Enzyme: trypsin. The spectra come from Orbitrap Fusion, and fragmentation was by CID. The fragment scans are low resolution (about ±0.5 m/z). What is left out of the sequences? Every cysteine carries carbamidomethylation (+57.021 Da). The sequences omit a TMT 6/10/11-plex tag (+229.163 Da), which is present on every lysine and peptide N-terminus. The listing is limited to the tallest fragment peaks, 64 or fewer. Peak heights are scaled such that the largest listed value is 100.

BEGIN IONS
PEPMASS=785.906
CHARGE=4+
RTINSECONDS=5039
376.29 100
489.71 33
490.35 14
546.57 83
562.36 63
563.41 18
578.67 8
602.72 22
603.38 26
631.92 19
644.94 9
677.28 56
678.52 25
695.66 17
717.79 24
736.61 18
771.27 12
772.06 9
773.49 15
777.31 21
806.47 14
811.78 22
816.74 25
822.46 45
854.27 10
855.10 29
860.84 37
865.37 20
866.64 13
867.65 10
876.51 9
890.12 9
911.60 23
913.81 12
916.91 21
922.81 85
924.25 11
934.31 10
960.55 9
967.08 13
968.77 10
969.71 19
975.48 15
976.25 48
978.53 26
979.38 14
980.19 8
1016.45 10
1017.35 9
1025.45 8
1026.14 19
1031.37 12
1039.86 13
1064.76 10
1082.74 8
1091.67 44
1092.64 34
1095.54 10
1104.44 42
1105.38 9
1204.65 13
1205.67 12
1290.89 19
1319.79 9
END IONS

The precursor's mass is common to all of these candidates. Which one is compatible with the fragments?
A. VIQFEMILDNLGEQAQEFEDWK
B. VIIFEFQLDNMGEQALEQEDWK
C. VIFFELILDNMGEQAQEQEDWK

C. Matching b and y ions: 10 for A, 6 for B and 17 for C.

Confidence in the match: 99%
Peaks accounted for:
376.29 y1
562.36 y2
563.41 y2 iso1
631.92 y8++
677.28 y3
806.47 y4
854.27 y12++
911.60 y13++
934.31 y5
968.77 y14++
975.48 b15++
978.53 b6
979.38 b6 iso1
1025.45 y15++
1039.86 b16++
1091.67 b7
1092.64 b7 iso1
1104.44 b17++
1204.65 b8
1205.67 b8 iso1
1319.79 b9